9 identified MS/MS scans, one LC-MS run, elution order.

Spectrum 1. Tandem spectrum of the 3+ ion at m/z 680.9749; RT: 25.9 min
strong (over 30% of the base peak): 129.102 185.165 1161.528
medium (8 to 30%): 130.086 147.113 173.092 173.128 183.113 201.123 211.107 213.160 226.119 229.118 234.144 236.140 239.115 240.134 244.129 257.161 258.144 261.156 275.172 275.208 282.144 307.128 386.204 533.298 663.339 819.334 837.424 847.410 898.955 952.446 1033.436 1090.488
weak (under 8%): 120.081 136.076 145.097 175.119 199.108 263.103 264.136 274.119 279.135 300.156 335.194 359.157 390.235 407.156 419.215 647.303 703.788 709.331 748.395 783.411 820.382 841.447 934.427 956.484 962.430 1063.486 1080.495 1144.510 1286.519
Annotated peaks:
147.11,y1 +K
275.17,y2 +Q
647.30,y5 +NEE
819.33,y7 +GD
1286.52,y11
213.16,b2 +LV
129.10,y1-18
130.09,y1-17
257.16,y2-18
258.14,y2-17
386.20,y3-18
703.79,y12-17^2
837.42,b8-18
419.22,b8-18^2
952.45,b9-18
185.17,a2
Interpretation: LVTAMTHTDNHGDNEEQK at M+1 (very likely)
Elemental formula: C82H130N26O33S | Calculated mass: 2038.9014 Da | From protein: YD repeat protein (TDE_1558, Q73MF0) | Precursor neutral mass: 2039.903 Da (M+1 peak) | Order not fixed by the main ion series: L1-V2, T3-H7, T8-H11, G12-D13, N14-E16

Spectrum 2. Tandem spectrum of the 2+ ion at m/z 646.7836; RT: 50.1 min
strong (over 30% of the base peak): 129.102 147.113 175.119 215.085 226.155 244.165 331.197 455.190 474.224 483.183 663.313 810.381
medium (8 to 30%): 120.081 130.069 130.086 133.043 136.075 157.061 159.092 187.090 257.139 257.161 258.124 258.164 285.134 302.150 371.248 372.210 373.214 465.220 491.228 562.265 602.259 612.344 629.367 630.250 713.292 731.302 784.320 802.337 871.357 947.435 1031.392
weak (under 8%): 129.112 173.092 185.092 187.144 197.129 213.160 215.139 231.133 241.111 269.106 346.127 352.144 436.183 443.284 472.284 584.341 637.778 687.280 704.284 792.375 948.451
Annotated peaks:
147.11,y1 +K
244.17,y2 +P
331.20,y3 +S
491.23,y4 +C(+57.02)
562.27,y5 +A
663.31,y6 +T
810.38,y7 +F
947.44,y8 +H
474.22,y8^2
215.09,b2 +(+26.02)-MG
346.13,b3 +M
483.18,b4 +H
630.25,b5 +F
731.30,b6 +T
802.34,b7 +A
129.10,y1-18
130.09,y1-17
226.16,y2-18
792.38,y7-18
465.22,y8-18^2
713.29,b6-18
784.32,b7-18
1031.39,b9-18
130.07,a1
187.09,a2
455.19,a4
602.26,a5
637.78,p-18^2
173.09,int TA
185.09,int SP
241.11,int MH-28
257.14,int HF-28
269.11,int MH
285.13,int HF
120.08,immonium F
133.04,immonium C(cam)
Interpretation: (+26.02)-MGMHFTAC(+57.02)SPK (very likely)
Calculated mass: 1291.5512 Da | From protein: Ornithine carbamoyltransferase, catabolic (arcB, Q73P70) | Precursor neutral mass: 1291.553 Da | Order not fixed by the main ion series: M1-G2

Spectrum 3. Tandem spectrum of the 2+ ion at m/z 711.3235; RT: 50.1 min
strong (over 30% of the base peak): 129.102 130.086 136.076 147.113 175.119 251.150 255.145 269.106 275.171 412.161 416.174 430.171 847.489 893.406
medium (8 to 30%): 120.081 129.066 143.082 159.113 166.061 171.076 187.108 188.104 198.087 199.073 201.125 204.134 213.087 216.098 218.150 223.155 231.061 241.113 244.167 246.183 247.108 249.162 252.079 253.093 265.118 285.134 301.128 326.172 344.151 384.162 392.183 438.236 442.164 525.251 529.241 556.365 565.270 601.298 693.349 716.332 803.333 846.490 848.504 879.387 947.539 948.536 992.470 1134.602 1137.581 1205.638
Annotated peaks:
147.11,y1 +K
218.15,y2 +A
275.17,y3 +G
438.24,y4 +Y
601.30,y5 +Y
716.33,y6 +D
879.39,y7 +Y
992.47,y8 +L
565.27,y9^2 +H
430.17,b3 +Q(+0.98)YH
129.10,y1-18
130.09,y1-17
201.13,y2-17
412.16,b3-18
525.25,b4-18
803.33,b6-18
265.12,a2
392.18,int LYD
442.16,int YDY
529.24,int HLYD
136.08,immonium Y
Interpretation: Q(+0.98)YHLYDYYGAK (near certain)
Elemental formula: C68H88N14O20 | Calculated mass: 1420.6299 Da | From protein: Pyruvate ferredoxin/flavodoxin oxidoreductase family protein (TDE_0665, Q73PY0) | Precursor neutral mass: 1420.632 Da | Order not fixed by the main ion series: Q1-Y2

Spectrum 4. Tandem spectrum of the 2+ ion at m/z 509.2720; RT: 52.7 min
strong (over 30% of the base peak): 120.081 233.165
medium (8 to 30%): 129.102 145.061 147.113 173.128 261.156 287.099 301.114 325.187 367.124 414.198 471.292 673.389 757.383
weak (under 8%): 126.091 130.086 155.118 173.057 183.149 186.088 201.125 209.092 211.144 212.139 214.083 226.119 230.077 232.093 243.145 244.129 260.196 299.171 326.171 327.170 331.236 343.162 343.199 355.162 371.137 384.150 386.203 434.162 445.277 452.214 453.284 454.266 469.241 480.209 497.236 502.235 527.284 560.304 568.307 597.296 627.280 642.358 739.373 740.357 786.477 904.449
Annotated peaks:
147.11,y1 +K
471.29,y4 +PLN
642.36,y6 +GN
904.45,y8 +FN(+0.98)
261.16,b2 +LF
757.38,b7
129.10,y1-18
130.09,y1-17
244.13,y2-17
453.28,y4-18
454.27,y4-17
568.31,y5-17
243.15,b2-18
627.28,b6-17
739.37,b7-18
740.36,b7-17
233.17,a2
145.06,int N(+0.98)G-28
173.06,int N(+0.98)G
183.15,int PL-28
211.14,int PL
287.10,int N(+0.98)GN
325.19,int NPL
384.15,int N(+0.98)GNP
120.08,immonium F
Interpretation: LFN(+0.98)GNPLNK (near certain)
Elemental formula: C46H72N12O14 | Calculated mass: 1016.5291 Da | From protein: Flagellar filament outer layer protein FlaA, putative (TDE_1409, Q73MU8) | Precursor neutral mass: 1016.529 Da | Order not fixed by the main ion series: G4-N5, P6-L7

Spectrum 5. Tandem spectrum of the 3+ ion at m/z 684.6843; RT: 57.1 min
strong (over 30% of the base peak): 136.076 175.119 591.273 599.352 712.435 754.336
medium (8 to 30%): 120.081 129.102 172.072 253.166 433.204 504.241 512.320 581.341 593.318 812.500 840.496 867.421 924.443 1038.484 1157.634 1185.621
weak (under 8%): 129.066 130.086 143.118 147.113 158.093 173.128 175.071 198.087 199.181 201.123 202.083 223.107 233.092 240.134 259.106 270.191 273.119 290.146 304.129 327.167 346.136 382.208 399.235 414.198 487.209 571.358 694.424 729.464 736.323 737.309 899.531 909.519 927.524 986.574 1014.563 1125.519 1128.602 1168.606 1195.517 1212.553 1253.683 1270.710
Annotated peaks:
175.12,y1 +R
290.15,y2 +D
433.20,y3 +E(+14.02)
504.24,y4 +A
591.27,y5 +S
754.34,y6 +Y
867.42,y7 +I
924.44,y8 +G
1038.48,y9 +N
1125.52,y10 +S
1212.55,y11 +S
270.19,b2 +IR
399.24,b3 +E
512.32,b4 +L
599.35,b5 +S
712.44,b6 +I
840.50,b7 +Q
927.52,b8 +S
1014.56,b9 +S
1128.60,b10 +N
1185.62,b11 +G
593.32,b11^2
158.09,y1-17
273.12,y2-17
736.32,y6-18
737.31,y6-17
1195.52,y11-17
253.17,b2-17
382.21,b3-17
581.34,b5-18
694.42,b6-18
909.52,b8-18
1168.61,b11-17
571.36,a5
812.50,a7
899.53,a8
1157.63,a11
172.07,int NG
173.13,int LS-28
175.07,int SS
201.12,int LS
202.08,int SN
259.11,int SNG
346.14,int SSNG
136.08,immonium Y
Interpretation: IRELSIQSSNGIYSAE(+14.02)DR (very likely)
Elemental formula: C86H142N26O32 | Calculated mass: 2051.0283 Da | From protein: Flagellin (TDE_1004, Q73NZ6) | Precursor neutral mass: 2051.031 Da | Order not fixed by the main ion series: I1-R2

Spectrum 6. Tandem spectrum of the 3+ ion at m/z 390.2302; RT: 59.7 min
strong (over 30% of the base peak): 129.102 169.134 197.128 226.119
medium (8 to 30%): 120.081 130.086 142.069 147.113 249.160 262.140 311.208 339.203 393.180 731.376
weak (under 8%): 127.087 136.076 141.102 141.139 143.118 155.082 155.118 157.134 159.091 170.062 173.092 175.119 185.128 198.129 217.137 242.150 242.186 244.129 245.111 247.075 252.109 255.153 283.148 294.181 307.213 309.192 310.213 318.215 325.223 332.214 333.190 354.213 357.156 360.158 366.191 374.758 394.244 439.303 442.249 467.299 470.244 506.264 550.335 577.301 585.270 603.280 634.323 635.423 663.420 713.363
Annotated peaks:
147.11,y1 +K
262.14,y2 +D
393.18,y3 +M
506.26,y4 +I
577.30,y5 +A
634.32,y6 +G
731.38,y7 +P
366.19,y7^2
197.13,b2 +(+26.02)-IG
310.21,b3 +L
663.42,b7
332.21,b7^2
129.10,y1-18
130.09,y1-17
244.13,y2-18
245.11,y2-17
713.36,y7-18
169.13,a2
635.42,a7
226.12,int PGA
242.15,int GAI
339.20,int PGAI
354.21,int KPGA
360.16,int IMD
470.24,int PGAIM
585.27,int PGAIMD
198.13,b2 iso1
Interpretation: (+26.02)-IGLKPGAIMDK (very likely)
Calculated mass: 1167.6686 Da | From protein: Pyruvate, phosphate dikinase (TDE_0844, Q73PF5) | Precursor neutral mass: 1167.669 Da | Order not fixed by the main ion series: I1-G2

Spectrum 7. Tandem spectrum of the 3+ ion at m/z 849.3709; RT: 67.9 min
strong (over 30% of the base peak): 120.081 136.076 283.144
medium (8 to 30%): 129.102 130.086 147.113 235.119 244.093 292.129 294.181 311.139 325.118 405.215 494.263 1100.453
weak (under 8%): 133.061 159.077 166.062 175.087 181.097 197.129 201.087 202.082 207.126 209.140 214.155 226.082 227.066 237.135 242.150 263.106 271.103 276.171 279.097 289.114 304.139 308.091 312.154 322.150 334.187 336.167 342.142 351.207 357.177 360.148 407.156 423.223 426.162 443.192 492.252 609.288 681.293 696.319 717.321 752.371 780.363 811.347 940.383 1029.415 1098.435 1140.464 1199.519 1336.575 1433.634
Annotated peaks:
147.11,y1 +K
294.18,y2 +F
423.22,y3 +E
494.26,y4 +A
609.29,y5 +D
696.32,y6 +S
811.35,y7 +D
1029.42,y8 +W(+31.99)
1100.45,y9 +A
1199.52,y10 +V
1336.58,y11 +H
1433.63,y12 +P
717.32,y12^2
311.14,b2 +FY
426.16,b3 +D
129.10,y1-18
130.09,y1-17
276.17,y2-18
405.22,y3-18
283.14,a2
159.08,int SA
201.09,int AE
202.08,int SN
207.13,int PH-28
209.14,int HV-28
214.16,int QL-28
235.12,int PH
237.14,int HV
242.15,int QL
244.09,int DQ
271.10,int SNS-18
279.10,int YD
289.11,int SNS
304.14,int SPH-18
322.15,int SPH
334.19,int PHV
357.18,int DQL
360.15,int SNSA
407.16,int YDQ
120.08,immonium F
136.08,immonium Y
Interpretation: FYDQLSNSASPHVAW(+31.99)DSDAEFK (very likely)
Elemental formula: C113H156N28O40 | Calculated mass: 2545.1034 Da | From protein: Major outer sheath protein (TDE_0405, F7IWF6) | Precursor neutral mass: 2545.091 Da | Order not fixed by the main ion series: F1-Y2, Q4-S10

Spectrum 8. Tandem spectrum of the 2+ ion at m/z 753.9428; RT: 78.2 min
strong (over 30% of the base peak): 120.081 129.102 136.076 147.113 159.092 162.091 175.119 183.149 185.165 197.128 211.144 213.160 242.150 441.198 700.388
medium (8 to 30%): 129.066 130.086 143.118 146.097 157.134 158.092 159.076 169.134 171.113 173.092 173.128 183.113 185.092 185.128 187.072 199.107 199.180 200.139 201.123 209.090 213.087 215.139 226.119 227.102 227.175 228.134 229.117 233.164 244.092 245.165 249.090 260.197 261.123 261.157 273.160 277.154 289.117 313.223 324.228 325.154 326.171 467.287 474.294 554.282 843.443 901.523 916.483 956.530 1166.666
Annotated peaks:
147.11,y1 +K
260.20,y2 +I
474.29,y4 +VD
700.39,y6 +PE
843.44,y7 +E(+14.02)
956.53,y8 +I
1166.67,y10 +PI
129.07,b2 +AG
242.15,b3 +L
129.10,y1-18
130.09,y1-17
Interpretation: AGLVPIIE(+14.02)PEVDIK (very likely)
Elemental formula: C70H119N15O21 | Calculated mass: 1505.8705 Da | From protein: Fructose-bisphosphate aldolase class 1 (fda, Q73QV3) | Precursor neutral mass: 1505.871 Da | Order not fixed by the main ion series: A1-G2, P5-I6, P9-E10, V11-D12

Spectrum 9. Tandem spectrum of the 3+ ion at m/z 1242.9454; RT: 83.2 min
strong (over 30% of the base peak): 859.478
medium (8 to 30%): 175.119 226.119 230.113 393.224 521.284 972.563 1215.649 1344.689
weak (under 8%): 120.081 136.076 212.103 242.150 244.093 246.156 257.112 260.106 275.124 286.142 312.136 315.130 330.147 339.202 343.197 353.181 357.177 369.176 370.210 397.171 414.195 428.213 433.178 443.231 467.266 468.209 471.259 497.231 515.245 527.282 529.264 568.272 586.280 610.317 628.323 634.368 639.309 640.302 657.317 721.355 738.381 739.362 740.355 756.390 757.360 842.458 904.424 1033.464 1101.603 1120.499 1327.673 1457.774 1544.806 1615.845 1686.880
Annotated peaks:
175.12,y1 +R
246.16,y2 +A
393.22,y3 +F
521.28,y4 +Q
634.37,y5 +I
859.48,y7 +PQ
972.56,y8 +I
1101.60,y9 +E
1215.65,y10 +N
1344.69,y11 +E
1457.77,y12 +L
1544.81,y13 +S
1615.85,y14 +A
1686.88,y15 +A
230.11,b2 +TQ
343.20,b3 +L
471.26,b4 +Q
586.28,b5 +D
657.32,b6 +A
756.39,b7 +V
842.46,y7-17
1327.67,y11-17
212.10,b2-18
568.27,b5-18
639.31,b6-18
738.38,b7-18
739.36,b7-17
226.12,int PQ
242.15,int QL
244.09,int QD
286.14,int DAV
312.14,int PMT-18
315.13,int QDA
330.15,int PMT
339.20,int IPQ
357.18,int LQD
370.21,int QLQ
414.20,int QDAV
428.21,int LQDA
443.23,int PMTL
120.08,immonium F
136.08,immonium Y
Interpretation: TQLQDAVPMTLGQEFESYAASLENEIPQIQFAR at M+2 (near certain)
Elemental formula: C164H254N42O55S | Calculated mass: 3723.8090 Da | From protein: Aspartate ammonia-lyase, putative (TDE_1993, Q73L72) | Precursor neutral mass: 3725.814 Da (M+2 peak) | Order not fixed by the main ion series: T1-Q2, P8-Y18, P27-Q28

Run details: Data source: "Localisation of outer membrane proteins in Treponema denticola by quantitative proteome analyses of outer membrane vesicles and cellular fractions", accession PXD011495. The sample was prepared from Treponema denticola ATCC 35405. SDS-PAGE for 6 min, in-gel trypsin digestion, Orbitrap (Q Exactive) LC-MS/MS, label-free quantification with MaxQuant. Protein cleavage by trypsin. MS/MS acquired on Q Exactive.